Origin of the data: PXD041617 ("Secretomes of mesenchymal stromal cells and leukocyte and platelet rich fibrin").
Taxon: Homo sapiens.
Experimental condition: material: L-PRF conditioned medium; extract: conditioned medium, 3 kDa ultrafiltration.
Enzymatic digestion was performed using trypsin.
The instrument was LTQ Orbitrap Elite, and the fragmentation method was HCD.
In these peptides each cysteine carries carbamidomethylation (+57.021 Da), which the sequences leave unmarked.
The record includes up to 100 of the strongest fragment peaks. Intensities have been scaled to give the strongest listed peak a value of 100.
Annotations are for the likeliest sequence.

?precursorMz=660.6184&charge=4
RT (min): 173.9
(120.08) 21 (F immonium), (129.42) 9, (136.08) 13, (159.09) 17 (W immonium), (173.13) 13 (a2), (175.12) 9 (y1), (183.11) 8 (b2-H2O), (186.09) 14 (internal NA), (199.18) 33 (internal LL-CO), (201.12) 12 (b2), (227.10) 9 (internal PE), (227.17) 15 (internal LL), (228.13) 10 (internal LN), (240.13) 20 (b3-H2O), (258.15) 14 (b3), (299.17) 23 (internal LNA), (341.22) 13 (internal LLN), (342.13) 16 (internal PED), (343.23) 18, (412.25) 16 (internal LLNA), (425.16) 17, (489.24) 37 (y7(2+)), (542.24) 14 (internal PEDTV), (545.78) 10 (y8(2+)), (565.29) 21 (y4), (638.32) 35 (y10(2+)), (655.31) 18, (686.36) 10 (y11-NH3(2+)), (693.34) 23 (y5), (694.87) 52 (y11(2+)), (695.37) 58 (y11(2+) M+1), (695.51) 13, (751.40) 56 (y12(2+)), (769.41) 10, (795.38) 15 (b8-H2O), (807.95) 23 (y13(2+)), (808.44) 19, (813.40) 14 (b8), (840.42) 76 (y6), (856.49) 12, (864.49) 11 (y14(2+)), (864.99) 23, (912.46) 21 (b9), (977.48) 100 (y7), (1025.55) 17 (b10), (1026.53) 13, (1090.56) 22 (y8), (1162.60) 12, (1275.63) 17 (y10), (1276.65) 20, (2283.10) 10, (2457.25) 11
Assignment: LSGLPEDTVLLLLNAIHFQGFWR, 90%
Modified residues: none
Mass error: +6.6 ppm
Bonds covered: 14 of 22
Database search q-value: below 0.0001
Protein: Alpha-2-antiplasmin (SERPINF2, P08697)
Organism: Homo sapiens
Measured neutral mass: 2638.444 Da
Peptide ends: one end was not made by the enzyme
Order not shown by the fragments: L1-S2, L4-T8, N14-A15, G20-W22